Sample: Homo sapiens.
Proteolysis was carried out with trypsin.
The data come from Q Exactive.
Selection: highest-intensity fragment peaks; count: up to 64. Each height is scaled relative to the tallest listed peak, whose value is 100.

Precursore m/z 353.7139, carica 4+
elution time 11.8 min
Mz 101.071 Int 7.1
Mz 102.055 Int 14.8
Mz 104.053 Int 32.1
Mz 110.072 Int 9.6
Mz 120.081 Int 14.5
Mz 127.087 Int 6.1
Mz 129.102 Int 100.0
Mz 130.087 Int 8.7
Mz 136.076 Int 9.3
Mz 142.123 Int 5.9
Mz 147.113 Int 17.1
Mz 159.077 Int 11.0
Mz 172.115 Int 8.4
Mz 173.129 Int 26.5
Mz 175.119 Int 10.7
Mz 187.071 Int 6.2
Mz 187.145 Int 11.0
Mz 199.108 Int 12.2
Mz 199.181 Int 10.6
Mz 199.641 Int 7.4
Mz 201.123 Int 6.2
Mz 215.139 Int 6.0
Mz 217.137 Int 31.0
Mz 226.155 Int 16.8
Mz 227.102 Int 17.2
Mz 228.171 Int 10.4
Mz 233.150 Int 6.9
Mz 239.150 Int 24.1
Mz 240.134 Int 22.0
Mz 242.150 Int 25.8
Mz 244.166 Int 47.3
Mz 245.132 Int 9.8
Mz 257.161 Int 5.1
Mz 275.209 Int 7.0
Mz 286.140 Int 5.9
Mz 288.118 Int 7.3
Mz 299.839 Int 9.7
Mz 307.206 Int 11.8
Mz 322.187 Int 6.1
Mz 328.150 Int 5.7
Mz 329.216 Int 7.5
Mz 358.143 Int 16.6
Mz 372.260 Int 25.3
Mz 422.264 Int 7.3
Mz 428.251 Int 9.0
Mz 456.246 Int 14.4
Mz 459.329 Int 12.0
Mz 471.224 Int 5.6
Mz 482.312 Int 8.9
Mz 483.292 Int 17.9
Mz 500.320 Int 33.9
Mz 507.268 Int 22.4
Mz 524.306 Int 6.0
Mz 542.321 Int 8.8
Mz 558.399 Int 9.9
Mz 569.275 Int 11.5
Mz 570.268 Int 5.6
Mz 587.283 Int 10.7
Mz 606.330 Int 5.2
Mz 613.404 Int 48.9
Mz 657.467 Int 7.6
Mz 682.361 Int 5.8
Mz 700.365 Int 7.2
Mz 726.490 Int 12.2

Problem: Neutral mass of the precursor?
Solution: The calculation (m/z − 1.00728) × 4 returns 1410.826 Da.

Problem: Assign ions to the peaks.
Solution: 147.113 y1+ +K, 244.166 y2+ +P, 372.260 y3+ +K, 500.320 y4+ +Q, 613.404 y5+ +I, 307.206 y5++, 726.490 y6+ +I, 542.321 y9++ +PEM, 228.171 b2+ +VK, 329.216 b3+ +T, 129.102 y1-H2O+, 130.087 y1-NH3+, 226.155 y2-H2O+, 482.312 y4-H2O+, 483.292 y4-NH3+, 242.150 y4-NH3++, 328.150 int. TPE, 358.143 int. PEM, 456.246 int. KTPE, 471.224 int. PEMI, 101.071 immonium Q, 102.055 immonium E, 104.053 immonium M

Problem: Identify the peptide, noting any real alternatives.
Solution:
- VKTPEMIIQKPK - 99%

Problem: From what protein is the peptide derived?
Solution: Neuroblast differentiation-associated protein AHNAK (AHNAK, Q09666), residues 488 to 499.

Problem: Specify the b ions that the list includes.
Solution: b2 and b3.

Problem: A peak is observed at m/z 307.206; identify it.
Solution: Identity of m/z 307.206: y5++ - the last 5 residues (IQKPK), charge 2+.